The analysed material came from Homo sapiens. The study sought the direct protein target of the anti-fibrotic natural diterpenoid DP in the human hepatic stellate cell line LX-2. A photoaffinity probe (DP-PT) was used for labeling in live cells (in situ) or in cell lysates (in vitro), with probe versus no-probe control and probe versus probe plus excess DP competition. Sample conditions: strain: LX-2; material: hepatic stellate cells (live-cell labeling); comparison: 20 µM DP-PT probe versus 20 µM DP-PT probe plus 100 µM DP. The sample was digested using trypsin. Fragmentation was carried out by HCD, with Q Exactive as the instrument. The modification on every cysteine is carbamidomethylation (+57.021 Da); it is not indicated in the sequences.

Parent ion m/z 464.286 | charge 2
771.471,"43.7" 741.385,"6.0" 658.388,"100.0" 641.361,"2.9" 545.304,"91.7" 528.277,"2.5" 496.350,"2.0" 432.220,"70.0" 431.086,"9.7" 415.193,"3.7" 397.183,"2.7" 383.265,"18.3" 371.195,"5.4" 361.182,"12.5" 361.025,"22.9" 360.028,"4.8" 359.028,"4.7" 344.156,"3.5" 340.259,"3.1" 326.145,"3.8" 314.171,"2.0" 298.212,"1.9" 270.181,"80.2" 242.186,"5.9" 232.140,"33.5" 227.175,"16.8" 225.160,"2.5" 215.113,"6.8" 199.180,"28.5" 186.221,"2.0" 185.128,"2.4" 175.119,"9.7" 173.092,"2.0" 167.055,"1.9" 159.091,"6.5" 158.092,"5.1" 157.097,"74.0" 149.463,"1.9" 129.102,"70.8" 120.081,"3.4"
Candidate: [Carbamyl]-IILLAEGR
Confidence: fairly confident, 90%
Chemical formula: C41H74N12O12
Theoretical neutral mass: 926.5549 Da
Cleavages seen: 7 of 7
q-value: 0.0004
Observed mass: 926.557 Da
Residues the ladder does not order: none
Identified fragments:
- 175.12: y1
- 232.14: y2
- 361.18: y3
- 432.22: y4
- 545.30: y5
- 658.39: y6
- 771.47: y7
- 157.10: b1
- 270.18: b2
- 383.27: b3
- 496.35: b4
- 158.09: y1-17
- 215.11: y2-17
- 344.16: y3-17
- 415.19: y4-17
- 528.28: y5-17
- 641.36: y6-17
- 129.10: a1
- 242.19: a2
- 185.13: internal-LA
- 199.18: internal-IL-28
- 227.18: internal-IL
- 298.21: internal-LLA
- 314.17: internal-LAE
- 340.26: internal-ILL